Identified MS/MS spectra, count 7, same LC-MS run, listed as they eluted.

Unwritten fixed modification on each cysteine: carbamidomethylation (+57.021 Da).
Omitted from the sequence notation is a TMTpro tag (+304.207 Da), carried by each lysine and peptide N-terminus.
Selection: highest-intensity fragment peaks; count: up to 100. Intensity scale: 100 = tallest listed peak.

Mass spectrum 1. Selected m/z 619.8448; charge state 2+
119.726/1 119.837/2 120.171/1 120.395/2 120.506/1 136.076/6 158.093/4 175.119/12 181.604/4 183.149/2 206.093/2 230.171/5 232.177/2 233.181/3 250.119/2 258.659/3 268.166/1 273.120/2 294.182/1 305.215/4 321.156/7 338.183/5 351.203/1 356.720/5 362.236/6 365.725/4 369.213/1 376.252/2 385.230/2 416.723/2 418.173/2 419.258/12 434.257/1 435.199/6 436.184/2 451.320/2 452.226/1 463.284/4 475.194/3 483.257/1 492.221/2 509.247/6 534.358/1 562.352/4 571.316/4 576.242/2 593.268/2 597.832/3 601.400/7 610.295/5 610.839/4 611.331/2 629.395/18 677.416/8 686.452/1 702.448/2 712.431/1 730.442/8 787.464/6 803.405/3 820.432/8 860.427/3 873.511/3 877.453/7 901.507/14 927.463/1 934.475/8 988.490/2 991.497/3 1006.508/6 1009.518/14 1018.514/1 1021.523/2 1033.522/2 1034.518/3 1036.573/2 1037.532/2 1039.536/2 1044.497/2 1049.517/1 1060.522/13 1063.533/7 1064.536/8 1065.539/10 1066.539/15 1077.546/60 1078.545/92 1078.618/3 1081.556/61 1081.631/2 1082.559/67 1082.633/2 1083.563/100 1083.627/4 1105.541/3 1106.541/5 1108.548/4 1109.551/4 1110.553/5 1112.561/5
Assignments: 175.12 = y1 +R, 338.18 = y2 +Y, 452.23 = y3 +N, 509.25 = y4 +G, 610.30 = y5 +T, 820.43 = y7 +PL, 877.45 = y8 +G, 362.24 = b1 +G, 419.26 = b2 +G, 629.40 = b4 +PL, 730.44 = b5 +T, 787.46 = b6 +G, 901.51 = b7 +N, 158.09 = y1-NH3, 321.16 = y2-NH3, 435.20 = y3-NH3, 492.22 = y4-NH3, 593.27 = y5-NH3, 803.41 = y7-NH3, 860.43 = y8-NH3, 712.43 = b5-H2O, 601.40 = a4, 702.45 = a5, 873.51 = a7, 610.84 = p-H2O^2, 611.33 = p-NH3^2, 136.08 = imm Y, 305.22 = intact tag
Sequence: GGPLTGNYR
Reliability: 99%
Alternatives: none close

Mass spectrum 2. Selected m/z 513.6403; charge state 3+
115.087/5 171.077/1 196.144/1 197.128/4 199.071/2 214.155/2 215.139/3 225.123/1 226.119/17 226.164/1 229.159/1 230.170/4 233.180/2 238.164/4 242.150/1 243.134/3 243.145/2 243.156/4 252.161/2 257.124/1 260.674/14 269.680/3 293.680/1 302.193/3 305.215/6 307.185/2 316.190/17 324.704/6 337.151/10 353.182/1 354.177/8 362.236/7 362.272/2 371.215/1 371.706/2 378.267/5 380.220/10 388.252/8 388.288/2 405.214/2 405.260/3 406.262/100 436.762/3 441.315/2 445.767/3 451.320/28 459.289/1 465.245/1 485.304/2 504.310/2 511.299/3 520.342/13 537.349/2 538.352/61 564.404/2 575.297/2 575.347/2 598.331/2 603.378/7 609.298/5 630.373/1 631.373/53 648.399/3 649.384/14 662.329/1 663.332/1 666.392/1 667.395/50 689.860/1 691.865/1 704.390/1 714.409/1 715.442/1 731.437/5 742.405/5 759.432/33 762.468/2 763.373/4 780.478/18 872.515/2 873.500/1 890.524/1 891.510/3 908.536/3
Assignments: 451.32 = y1 +K, 226.16 = y1^2, 538.35 = y2 +S, 269.68 = y2^2, 667.40 = y3 +E, 780.48 = y4 +L, 908.54 = y5 +Q, 406.26 = b1 +T, 631.37 = b3 +PQ, 759.43 = b4 +Q, 872.52 = b5 +L, 520.34 = y2-H2O, 260.67 = y2-H2O^2, 649.38 = y3-H2O, 762.47 = y4-H2O, 890.52 = y5-H2O, 891.51 = y5-NH3, 445.77 = y5-H2O^2, 485.30 = b2-H2O, 742.41 = b4-NH3, 378.27 = a1, 603.38 = a3, 731.44 = a4, 214.16 = internal-QL-CO, 215.14 = internal-LE-CO, 225.12 = internal-LE-H2O, 226.12 = internal-PQ, 242.15 = internal-QL, 243.13 = internal-LE, 257.12 = internal-QQ, 354.18 = internal-PQQ, 305.22 = intact tag
Sequence: TPQQLESK
Reliability: 99%
Alternatives: none close

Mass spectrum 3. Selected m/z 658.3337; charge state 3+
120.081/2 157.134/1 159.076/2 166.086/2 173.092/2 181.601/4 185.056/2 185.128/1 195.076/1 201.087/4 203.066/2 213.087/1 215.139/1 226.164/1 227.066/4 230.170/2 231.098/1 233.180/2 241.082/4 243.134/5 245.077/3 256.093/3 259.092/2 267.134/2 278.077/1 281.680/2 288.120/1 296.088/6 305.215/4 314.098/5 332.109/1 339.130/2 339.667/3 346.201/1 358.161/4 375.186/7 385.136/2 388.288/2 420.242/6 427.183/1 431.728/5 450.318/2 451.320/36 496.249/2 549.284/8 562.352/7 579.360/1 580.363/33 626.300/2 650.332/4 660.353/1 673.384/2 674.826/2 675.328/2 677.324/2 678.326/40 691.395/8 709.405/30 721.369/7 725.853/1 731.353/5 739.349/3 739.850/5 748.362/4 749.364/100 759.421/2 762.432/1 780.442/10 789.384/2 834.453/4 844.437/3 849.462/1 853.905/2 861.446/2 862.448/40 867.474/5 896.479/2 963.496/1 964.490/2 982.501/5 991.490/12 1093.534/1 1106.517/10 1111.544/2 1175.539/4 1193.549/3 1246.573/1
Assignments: 451.32 = y1 +K, 226.16 = y1^2, 580.36 = y2 +E, 709.41 = y3 +E, 780.44 = y4 +A, 867.47 = y5 +S, 982.50 = y6 +D, 1111.54 = y7 +E, 420.24 = b1 +D, 549.28 = b2 +E, 678.33 = b3 +E, 749.36 = b4 +A, 862.45 = b5 +L, 991.49 = b6 +E, 1106.52 = b7 +D, 1193.55 = b8 +S, 562.35 = y2-H2O, 281.68 = y2-H2O^2, 691.40 = y3-H2O, 346.20 = y3-H2O^2, 762.43 = y4-H2O, 849.46 = y5-H2O, 964.49 = y6-H2O, 1093.53 = y7-H2O, 731.35 = b4-H2O, 844.44 = b5-H2O, 1175.54 = b8-H2O, 1246.57 = b9-H2O, 650.33 = a3, 721.37 = a4, 834.45 = a5, 963.50 = a6, 157.13 = internal-AL-CO, 159.08 = internal-SA, 173.09 = internal-EA-CO, 185.06 = internal-DS-H2O, 185.13 = internal-AL, 201.09 = internal-EA, 203.07 = internal-DS, 215.14 = internal-LE-CO, 227.07 = internal-ED-H2O, 231.10 = internal-EE-CO, 241.08 = internal-EE-H2O, 243.13 = internal-LE, 245.08 = internal-ED, 259.09 = internal-EE, 288.12 = internal-SAE, 314.10 = internal-EDS-H2O, 332.11 = internal-EDS, 358.16 = internal-LED, 305.22 = intact tag
Sequence: DEEALEDSAEEK
Reliability: 99%
Alternatives: none close

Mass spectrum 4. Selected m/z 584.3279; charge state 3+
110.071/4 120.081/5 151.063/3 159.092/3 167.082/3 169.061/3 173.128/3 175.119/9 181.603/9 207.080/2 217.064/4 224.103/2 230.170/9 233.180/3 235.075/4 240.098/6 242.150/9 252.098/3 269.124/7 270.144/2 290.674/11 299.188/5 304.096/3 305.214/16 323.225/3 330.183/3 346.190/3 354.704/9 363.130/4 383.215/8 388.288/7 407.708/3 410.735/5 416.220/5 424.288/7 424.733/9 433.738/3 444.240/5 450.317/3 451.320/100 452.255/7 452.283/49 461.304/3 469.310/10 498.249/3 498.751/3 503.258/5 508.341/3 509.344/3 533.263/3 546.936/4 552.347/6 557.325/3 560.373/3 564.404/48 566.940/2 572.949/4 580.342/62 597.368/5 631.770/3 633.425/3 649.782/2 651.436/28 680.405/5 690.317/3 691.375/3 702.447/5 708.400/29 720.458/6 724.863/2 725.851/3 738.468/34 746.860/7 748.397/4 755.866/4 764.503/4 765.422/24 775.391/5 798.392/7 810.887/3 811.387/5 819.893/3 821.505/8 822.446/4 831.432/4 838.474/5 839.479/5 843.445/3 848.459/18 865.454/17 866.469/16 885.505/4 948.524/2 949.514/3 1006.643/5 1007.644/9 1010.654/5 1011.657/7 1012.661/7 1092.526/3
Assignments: 451.32 = y1 +K, 564.40 = y2 +L, 651.44 = y3 +S, 738.47 = y4 +S, 885.51 = y5 +M(ox), 452.28 = b1 +F, 580.34 = b2 +Q, 708.40 = b3 +Q, 765.42 = b4 +G, 866.47 = b5 +T, 633.43 = y3-H2O, 720.46 = y4-H2O, 821.51 = y5-CH4SO, 691.38 = b3-NH3, 748.40 = b4-NH3, 848.46 = b5-H2O, 424.29 = a1, 552.35 = a2, 680.41 = a3, 838.47 = a5, 207.08 = internal-M(ox)S-CO, 217.06 = internal-M(ox)S-H2O, 235.08 = internal-M(ox)S, 120.08 = imm F, 305.21 = intact tag, 839.48 = a5 M+1
Sequence: FQQGTM(ox)SSLK
Reliability: 99%
Alternatives: none close

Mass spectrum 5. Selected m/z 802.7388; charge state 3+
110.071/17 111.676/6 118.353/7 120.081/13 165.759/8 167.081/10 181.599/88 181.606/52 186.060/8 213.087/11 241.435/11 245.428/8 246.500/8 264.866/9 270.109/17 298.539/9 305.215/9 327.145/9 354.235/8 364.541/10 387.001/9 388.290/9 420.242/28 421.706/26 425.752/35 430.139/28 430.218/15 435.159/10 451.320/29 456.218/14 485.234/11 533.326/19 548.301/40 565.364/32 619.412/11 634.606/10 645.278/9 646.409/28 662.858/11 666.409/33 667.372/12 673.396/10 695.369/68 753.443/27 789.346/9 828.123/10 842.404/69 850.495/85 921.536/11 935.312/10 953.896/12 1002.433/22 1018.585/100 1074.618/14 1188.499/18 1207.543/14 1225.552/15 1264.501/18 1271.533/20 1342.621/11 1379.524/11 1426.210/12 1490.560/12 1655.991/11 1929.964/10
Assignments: 451.32 = y1 +K, 565.36 = y2 +N, 666.41 = y3 +T, 753.44 = y4 +S, 850.50 = y5 +P, 425.75 = y5^2, 921.54 = y6 +A, 1018.59 = y7 +P, 420.24 = b1 +D, 548.30 = b2 +Q, 695.37 = b3 +F, 842.40 = b4 +M(ox), 1002.43 = b5 +C, 1188.50 = b7 +GE, 1225.55 = b8-CH4SO, 1271.53 = b8-H2O, 667.37 = a3, 120.08 = imm F, 305.22 = intact tag
Sequence: DQFM(ox)CGETVPAPSTNK
Reliability: 99%
Alternatives: none close

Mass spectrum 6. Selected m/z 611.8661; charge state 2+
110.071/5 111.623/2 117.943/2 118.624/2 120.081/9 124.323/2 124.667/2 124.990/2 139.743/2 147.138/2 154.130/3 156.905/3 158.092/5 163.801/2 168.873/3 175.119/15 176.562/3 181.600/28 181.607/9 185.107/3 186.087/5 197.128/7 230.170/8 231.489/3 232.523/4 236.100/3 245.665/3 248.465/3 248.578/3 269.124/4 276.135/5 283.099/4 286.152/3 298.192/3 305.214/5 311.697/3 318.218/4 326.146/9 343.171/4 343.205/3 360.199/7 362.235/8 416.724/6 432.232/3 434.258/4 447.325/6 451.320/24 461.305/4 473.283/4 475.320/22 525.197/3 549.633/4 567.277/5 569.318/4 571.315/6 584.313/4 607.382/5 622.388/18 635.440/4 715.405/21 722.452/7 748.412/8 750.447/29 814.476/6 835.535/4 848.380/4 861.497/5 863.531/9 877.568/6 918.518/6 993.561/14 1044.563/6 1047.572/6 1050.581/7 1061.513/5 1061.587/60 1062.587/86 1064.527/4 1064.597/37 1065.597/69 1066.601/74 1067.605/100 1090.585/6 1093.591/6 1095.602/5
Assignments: 175.12 = y1 +R, 360.20 = y3 +GQ, 473.28 = y4 +I, 748.41 = y6 +FQ, 861.50 = y7 +L, 362.24 = b1 +G, 475.32 = b2 +L, 622.39 = b3 +F, 750.45 = b4 +Q, 863.53 = b5 +I, 158.09 = y1-NH3, 286.15 = y2-NH3, 343.17 = y3-NH3, 584.31 = y5-NH3, 447.33 = a2, 722.45 = a4, 835.54 = a5, 120.08 = imm F, 305.21 = intact tag
Sequence: GLFQIGQR
Reliability: 95%
Alternatives: none close

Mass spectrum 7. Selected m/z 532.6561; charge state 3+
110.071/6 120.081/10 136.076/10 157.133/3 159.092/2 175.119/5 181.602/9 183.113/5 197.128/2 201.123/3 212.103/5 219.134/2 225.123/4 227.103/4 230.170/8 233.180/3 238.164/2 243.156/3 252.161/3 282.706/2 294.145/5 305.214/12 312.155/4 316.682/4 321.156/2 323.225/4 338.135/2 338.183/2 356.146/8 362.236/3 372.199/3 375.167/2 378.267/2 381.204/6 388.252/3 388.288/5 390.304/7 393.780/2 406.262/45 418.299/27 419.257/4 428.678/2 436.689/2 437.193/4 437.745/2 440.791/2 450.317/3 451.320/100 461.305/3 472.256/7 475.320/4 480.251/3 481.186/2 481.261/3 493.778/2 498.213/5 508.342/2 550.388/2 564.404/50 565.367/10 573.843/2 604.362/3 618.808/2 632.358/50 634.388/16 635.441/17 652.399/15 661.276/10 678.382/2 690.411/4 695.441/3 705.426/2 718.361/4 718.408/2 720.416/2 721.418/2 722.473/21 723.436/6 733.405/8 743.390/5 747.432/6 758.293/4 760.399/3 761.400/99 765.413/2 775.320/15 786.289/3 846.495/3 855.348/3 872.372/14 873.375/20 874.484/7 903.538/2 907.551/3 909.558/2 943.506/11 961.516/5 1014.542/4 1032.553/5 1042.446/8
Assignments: 451.32 = y1 +K, 564.40 = y2 +I, 282.71 = y2^2, 635.44 = y3 +A, 722.47 = y4 +S, 406.26 = b1 +T, 632.36 = b3 +PE, 761.40 = b4 +E, 874.48 = b5 +L, 961.52 = b6 +S, 1032.55 = b7 +A, 743.39 = b4-H2O, 943.51 = b6-H2O, 1014.54 = b7-H2O, 378.27 = a1, 475.32 = a2, 604.36 = a3, 733.41 = a4, 846.50 = a5, 183.11 = internal-LS-H2O, 201.12 = internal-LS, 227.10 = internal-PE, 338.14 = internal-PEE-H2O, 356.15 = internal-PEE, 305.21 = intact tag
Sequence: TPEELSAIK
Reliability: 99%
Alternatives: none close

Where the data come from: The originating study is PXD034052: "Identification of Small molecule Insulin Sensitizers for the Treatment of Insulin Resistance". The sample was prepared from Mus musculus. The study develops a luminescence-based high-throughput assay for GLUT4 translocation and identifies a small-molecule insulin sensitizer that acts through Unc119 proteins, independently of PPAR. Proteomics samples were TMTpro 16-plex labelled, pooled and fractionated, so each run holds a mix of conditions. The sample: multiplex: pooled TMTpro-16plex channels of mixed experimental conditions. The protease used was trypsin. Spectra were recorded on Orbitrap Eclipse using HCD fragmentation.